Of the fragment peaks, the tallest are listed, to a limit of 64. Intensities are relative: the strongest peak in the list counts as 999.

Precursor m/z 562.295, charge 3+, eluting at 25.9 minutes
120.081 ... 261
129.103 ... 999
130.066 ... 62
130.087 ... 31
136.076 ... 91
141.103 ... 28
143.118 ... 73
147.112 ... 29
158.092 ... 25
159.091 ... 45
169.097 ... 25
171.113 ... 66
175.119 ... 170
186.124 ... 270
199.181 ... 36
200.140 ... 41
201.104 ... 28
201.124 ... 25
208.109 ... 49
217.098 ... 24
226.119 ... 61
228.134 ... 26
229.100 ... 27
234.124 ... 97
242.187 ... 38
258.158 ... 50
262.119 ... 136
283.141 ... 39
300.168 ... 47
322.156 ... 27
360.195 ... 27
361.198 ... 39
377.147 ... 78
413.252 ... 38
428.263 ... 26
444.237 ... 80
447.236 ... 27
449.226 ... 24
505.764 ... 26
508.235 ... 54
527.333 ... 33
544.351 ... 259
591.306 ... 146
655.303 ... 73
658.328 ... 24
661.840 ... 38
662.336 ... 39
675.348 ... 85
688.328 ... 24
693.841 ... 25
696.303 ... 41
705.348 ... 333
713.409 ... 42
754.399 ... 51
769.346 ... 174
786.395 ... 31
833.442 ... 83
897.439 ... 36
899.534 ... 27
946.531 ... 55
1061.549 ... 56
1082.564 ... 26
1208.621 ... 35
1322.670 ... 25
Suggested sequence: IGKNFDLKNFWM(ox)R [99%]
Modifications: oxidation on M12
Monoisotopic mass: 1683.8555 Da
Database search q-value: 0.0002
Source protein: Alginate export domain-containing protein (NITMOv2_4425, A0A0K2GIM6)
Residues: 68-80
Taxon: Nitrospira moscoviensis
Peak assignments:
175.119 → y1
322.156 → y2
508.235 → y3
655.303 → y4
769.346 → y5
897.439 → y6
449.226 → y6^2
505.764 → y7^2
693.841 → y10^2
786.395 → y12^2
171.113 → b2
413.252 → b4
675.348 → b6
158.092 → y1-17
258.158 → y2-64
444.237 → y3-64
591.306 → y4-64
705.348 → y5-64
833.442 → y6-64
946.531 → y7-64
1061.549 → y8-64
1208.621 → y9-64
1322.670 → y10-64
661.840 → y10-64^2
754.399 → y12-64^2
141.103 → b3-18^2
658.328 → b6-17
143.118 → a2
300.168 → int(GKN)
377.147 → int(NFD)
447.236 → int(GKNF)
120.081 → imm F
159.091 → imm W
662.336 → y10-64^2 13C

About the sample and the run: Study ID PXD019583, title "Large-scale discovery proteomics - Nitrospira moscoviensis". Species sampled: Nitrospira moscoviensis. Sample conditions: strain: M-1; genome: NZ_CP011801.1; material: cells; medium: NOB mineral salts medium with nitrite; setting: membrane bioreactor, steady state; extract: membrane protein fraction (DDM solubilised). Digestion protease: trypsin. Spectra were acquired on Q Exactive.